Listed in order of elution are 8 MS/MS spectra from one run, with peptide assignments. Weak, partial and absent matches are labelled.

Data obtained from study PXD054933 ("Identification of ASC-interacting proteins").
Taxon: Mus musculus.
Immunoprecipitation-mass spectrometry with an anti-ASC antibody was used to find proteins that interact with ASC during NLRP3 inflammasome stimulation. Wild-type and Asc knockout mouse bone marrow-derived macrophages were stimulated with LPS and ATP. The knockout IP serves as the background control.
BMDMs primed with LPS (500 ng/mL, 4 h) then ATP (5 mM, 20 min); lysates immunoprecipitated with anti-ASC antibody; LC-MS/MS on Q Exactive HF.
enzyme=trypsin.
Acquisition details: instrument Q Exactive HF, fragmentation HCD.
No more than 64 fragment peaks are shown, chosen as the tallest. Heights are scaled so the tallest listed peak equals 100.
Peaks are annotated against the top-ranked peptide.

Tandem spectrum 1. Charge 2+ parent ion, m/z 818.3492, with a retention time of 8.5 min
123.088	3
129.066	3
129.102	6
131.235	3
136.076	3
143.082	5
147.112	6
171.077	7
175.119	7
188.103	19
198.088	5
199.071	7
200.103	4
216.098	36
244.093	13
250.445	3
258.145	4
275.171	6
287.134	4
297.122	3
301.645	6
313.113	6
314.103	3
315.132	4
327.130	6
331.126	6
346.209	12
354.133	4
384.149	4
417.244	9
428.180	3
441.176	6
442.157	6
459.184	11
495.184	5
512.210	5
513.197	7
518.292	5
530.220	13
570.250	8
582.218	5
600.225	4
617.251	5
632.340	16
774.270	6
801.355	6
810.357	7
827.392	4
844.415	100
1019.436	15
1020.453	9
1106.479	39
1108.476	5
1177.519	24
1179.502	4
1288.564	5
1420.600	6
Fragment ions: 147.112: y1+ +K, 275.171: y2+ +Q, 346.209: y3+ +A, 417.244: y4+ +A, 518.292: y5+ +T, 632.340: y6+ +N, 844.415: y8+ +PD, 1106.479: y10+ +S(+27.99)M(+15.99), 1177.519: y11+ +A, 1420.600: y13+ +DQ, 216.098: b2+ +NT, 331.126: b3+ +D, 459.184: b4+ +Q, 530.220: b5+ +A, 129.102: y1-H2O+, 258.145: y2-NH3+, 827.392: y8-NH3+, 198.088: b2-H2O+, 199.071: b2-NH3+, 313.113: b3-H2O+, 441.176: b4-H2O+, 442.157: b4-NH3+, 512.210: b5-H2O+, 513.197: b5-NH3+, 774.270: b7-H2O+, 188.103: a2+, 143.082: AA internal, 200.103: QA internal, 244.093: DQ internal, 287.134: NTA internal, 315.132: DQA internal, 327.130: PDN internal, 428.180: PDNT internal, 570.250: PDNTAA internal
Best match: NTDQAS(+27.99)M(+15.99)PDNTAAQK
Chance of being right: 90%
Close rivals: none close
Theoretical neutral mass: 1634.6842 Da | Backbone bonds with an ion: 11 of 14 | Observed mass: 1634.684 Da

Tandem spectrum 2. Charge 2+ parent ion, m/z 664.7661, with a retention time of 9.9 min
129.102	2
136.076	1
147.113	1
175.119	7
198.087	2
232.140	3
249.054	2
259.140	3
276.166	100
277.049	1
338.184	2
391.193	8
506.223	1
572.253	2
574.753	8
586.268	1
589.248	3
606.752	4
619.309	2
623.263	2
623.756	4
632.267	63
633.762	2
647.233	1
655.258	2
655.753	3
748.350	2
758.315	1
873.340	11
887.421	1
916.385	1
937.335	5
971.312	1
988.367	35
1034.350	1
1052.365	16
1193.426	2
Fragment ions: 175.119: y1+ +R, 276.166: y2+ +T, 391.193: y3+ +D, 506.223: y4+ +D, 619.309: y5+ +L, 748.350: y6+ +E, 606.752: y9++ +C[+58.0055]M[+15.9949]R, 277.049: b2+ +DC[+58.0055], 937.335: b7+, 1052.365: b8+ +D, 259.140: y2-NH3+, 887.421: y7-NH3+, 574.753: y9-CH4SO++, 758.315: b6-CH4SO+, 873.340: b7-CH4SO+, 988.367: b8-CH4SO+, 1034.350: b8-H2O+, 249.054: a2+, 632.267: precursor-CH4SO++, 655.258: precursor-H2O++, 655.753: precursor-NH3++
Best match: DC[+58.0055]M[+15.9949]RELDDTR via the M+1 peak
Chance of being right: 90%
Close rivals: none close
Species: Mus musculus | Observed mass: 1327.518 Da (M+1 peak)

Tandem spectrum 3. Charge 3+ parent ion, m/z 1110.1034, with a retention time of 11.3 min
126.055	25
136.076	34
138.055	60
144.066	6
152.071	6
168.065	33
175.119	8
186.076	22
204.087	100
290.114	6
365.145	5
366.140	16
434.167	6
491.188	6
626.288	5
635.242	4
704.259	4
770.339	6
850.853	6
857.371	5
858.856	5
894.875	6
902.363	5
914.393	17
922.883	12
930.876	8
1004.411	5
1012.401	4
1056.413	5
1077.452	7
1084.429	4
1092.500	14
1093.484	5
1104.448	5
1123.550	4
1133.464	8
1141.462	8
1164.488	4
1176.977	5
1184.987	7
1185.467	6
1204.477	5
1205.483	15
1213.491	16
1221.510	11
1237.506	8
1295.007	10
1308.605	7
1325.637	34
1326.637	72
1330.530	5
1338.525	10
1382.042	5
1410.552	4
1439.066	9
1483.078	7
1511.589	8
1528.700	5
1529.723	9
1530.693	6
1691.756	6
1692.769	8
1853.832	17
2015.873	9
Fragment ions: 175.119: y1+ +R, 626.288: y6+, 770.339: y8+ +GS, 857.371: y9+ +S, 914.393: y10+ +G, 1077.452: y11+ +Y, 1164.488: y12+ +S, 1221.510: y13+ +G, 858.856: y20++, 902.363: y21++ +S, 930.876: y22++ +G, 1012.401: y23++ +Y, 1084.429: y25++ +GS, 1141.462: y27++ +GG, 1213.491: y29++ +GS, 1295.007: y30++ +Y, 1338.525: y31++ +S, 1382.042: y32++ +S, 1410.552: y33++ +G, 365.145: b4+, 1204.477: y13-NH3+, 290.114: b3-H2O+, 434.167: b5-H2O+, 491.188: b6-H2O+, 635.242: b8-H2O+, 136.076: immonium Y
Best match: GSYGSGGSSYGSGGGSYGSGGGGGGH(+15.99)GSYGSGSSSGGYR
Chance of being right: 60%
Close rivals: none of these (40%)
Observed mass: 3327.288 Da

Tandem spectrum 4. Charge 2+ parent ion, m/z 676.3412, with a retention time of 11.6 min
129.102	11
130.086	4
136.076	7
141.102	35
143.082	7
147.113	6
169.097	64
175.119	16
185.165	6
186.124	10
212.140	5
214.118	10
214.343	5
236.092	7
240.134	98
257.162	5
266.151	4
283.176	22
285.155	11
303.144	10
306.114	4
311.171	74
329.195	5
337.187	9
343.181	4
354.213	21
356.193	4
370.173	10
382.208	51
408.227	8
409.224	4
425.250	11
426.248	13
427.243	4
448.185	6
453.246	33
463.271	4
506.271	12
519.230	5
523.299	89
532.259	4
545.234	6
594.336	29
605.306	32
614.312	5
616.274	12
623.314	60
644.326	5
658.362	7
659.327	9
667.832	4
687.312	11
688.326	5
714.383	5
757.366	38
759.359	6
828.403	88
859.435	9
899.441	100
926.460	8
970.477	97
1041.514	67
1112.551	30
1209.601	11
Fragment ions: 175.119: y1+ +R, 329.195: y3+ +GP, 426.248: y4+ +P, 523.299: y5+ +P, 594.336: y6+ +A, 757.366: y7+ +M(+31.99), 828.403: y8+ +A, 899.441: y9+ +A, 970.477: y10+ +A, 1041.514: y11+ +A, 1112.551: y12+ +A, 1209.601: y13+ +P, 605.306: y13++, 143.082: b2+ +AA, 240.134: b3+ +P, 311.171: b4+ +A, 382.208: b5+ +A, 453.246: b6+ +A, 409.224: y4-NH3+, 506.271: b7-H2O+, 212.140: a3+, 283.176: a4+, 354.213: a5+, 425.250: a6+, 667.832: precursor-NH3++, 141.102: AP-CO internal, 169.097: AP internal, 214.118: AAA internal, 266.151: APP internal, 285.155: AAAA internal, 306.114: AAM(+31.99) internal
Best match: AAPAAAAAM(+31.99)APPGPR
Chance of being right: 90%
Close rivals: none close
Theoretical neutral mass: 1350.6714 Da | Backbone bonds with an ion: 12 of 14 | Species: Mus musculus | Observed mass: 1350.668 Da

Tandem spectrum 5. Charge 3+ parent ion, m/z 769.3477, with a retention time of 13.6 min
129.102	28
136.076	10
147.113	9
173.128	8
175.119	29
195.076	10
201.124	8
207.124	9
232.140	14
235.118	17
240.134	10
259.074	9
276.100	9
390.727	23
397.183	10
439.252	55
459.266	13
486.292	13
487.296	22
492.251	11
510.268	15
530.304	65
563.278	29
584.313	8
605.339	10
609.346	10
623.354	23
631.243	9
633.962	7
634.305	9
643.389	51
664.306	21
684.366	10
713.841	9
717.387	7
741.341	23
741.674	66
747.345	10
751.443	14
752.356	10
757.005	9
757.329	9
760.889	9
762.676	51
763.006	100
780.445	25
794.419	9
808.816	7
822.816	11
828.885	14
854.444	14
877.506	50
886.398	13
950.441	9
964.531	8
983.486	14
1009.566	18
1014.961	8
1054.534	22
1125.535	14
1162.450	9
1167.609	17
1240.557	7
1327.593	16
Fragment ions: 175.119: y1+ +R, 232.140: y2+ +G, 459.266: y4+ +NI, 530.304: y5+ +A, 643.389: y6+ +I, 780.445: y7+ +H, 390.727: y7++, 877.506: y8+ +P, 439.252: y8++, 964.531: y9+ +S, 1125.535: y10+ +C[+58.0055], 563.278: y10++, 1240.557: y11+ +D, 1327.593: y12+ +S, 664.306: y12++, 713.841: y13++ +V, 828.885: y15++ +ET, 886.398: y16++ +D, 950.441: y17++ +K, 633.962: y17+++, 1014.961: y18++ +E, 276.100: b2+ +QM[+15.9949], 259.074: b2-NH3+, 631.243: b5-NH3+, 1162.450: b10-NH3+, 822.816: b14-NH3++, 747.345: precursor-CH4SO+++, 762.676: precursor-H2O+++, 763.006: precursor-NH3+++, 173.128: TV-CO internal, 201.124: TV internal, 207.124: PH-CO internal, 235.118: PH internal
Best match: QM[+15.9949]EKDETVSDC[+58.0055]SPHIANIGR via the M+2 peak
Chance of being right: 90%
Close rivals: none close
Species: Mus musculus | Observed mass: 2305.021 Da (M+2 peak)

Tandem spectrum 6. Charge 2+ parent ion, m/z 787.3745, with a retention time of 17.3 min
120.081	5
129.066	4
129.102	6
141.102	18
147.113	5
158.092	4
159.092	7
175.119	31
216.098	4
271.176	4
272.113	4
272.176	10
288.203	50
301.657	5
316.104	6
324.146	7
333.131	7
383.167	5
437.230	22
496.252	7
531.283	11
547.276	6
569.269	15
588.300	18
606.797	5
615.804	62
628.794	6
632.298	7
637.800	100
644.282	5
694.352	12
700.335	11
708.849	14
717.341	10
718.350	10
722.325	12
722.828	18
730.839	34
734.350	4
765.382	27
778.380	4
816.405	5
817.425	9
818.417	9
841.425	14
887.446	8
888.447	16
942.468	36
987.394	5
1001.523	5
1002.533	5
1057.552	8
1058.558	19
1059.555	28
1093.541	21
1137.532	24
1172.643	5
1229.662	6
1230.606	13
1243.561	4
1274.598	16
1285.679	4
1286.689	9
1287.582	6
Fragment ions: none made
Best match: none found
Observed mass: 1572.734 Da

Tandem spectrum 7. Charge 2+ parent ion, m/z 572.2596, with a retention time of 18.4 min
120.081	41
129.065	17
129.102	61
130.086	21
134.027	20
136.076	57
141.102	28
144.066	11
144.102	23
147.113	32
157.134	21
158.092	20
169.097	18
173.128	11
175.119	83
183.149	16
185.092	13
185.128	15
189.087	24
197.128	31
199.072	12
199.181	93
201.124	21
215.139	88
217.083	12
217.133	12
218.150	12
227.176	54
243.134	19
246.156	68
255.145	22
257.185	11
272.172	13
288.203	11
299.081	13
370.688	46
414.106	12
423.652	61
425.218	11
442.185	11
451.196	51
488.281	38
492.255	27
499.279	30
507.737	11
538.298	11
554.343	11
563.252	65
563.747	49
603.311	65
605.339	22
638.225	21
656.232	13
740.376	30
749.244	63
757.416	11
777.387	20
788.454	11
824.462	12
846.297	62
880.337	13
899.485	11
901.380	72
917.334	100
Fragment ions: 175.119: y1+ +R, 246.156: y2+ +A, 488.281: y4+ +LE, 603.311: y5+ +D, 740.376: y6+ +H, 370.688: y6++, 901.380: y7+ +C[+58.0055], 451.196: y7++, 507.737: y8++ +I, 243.134: b2+ +EI, 656.232: b5+ +C[+58.0055]HD, 158.092: y1-NH3+, 638.225: b5-H2O+, 215.139: a2+, 563.252: precursor-H2O++, 563.747: precursor-NH3++, 414.106: C[+58.0055]HD internal
Best match: EIC[+58.0055]HDLEAR
Chance of being right: 90%
Close rivals: none close
Species: Mus musculus | Observed mass: 1142.505 Da

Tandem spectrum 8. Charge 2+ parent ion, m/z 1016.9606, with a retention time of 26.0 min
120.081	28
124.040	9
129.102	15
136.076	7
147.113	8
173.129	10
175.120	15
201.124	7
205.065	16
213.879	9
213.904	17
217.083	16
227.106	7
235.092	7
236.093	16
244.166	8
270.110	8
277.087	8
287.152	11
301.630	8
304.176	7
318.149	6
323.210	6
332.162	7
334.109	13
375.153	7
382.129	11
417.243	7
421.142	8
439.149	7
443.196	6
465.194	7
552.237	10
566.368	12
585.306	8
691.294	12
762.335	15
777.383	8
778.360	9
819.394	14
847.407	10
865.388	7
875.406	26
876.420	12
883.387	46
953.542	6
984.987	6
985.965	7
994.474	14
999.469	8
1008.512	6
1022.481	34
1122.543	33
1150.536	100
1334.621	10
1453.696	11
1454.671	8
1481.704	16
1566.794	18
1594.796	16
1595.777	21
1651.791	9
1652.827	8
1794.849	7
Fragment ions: 235.092: y2+ +ES, 382.129: y3+ +M[+15.9949], 439.149: y4+ +G, 552.237: y5+ +L, 883.387: y8+ +PSF, 304.176: b2+ +FR, 465.194: b3+ +C[+58.0055], 691.294: b5+ +PE, 762.335: b6+ +A, 875.406: b7+ +L, 1022.481: b8+ +F, 1150.536: b9+ +Q, 1334.621: b11+ +PS, 1481.704: b12+ +F, 1594.796: b13+ +L, 1651.791: b14+ +G, 217.083: y2-H2O+, 375.153: y4-CH4SO+, 421.142: y4-H2O+, 819.394: y8-CH4SO+, 865.388: y8-H2O+, 1454.671: y13-NH3+, 287.152: b2-NH3+, 1122.543: a9+, 1453.696: a12+, 205.065: GM[+15.9949] internal, 277.087: M[+15.9949]E internal, 318.149: LGM[+15.9949] internal, 332.162: PSF internal, 334.109: GM[+15.9949]E internal, 120.081: immonium F
Best match: FRC[+58.0055]PEALFQPSFLGM[+15.9949]ES
Chance of being right: 90%
Close rivals: none close
Observed mass: 2031.907 Da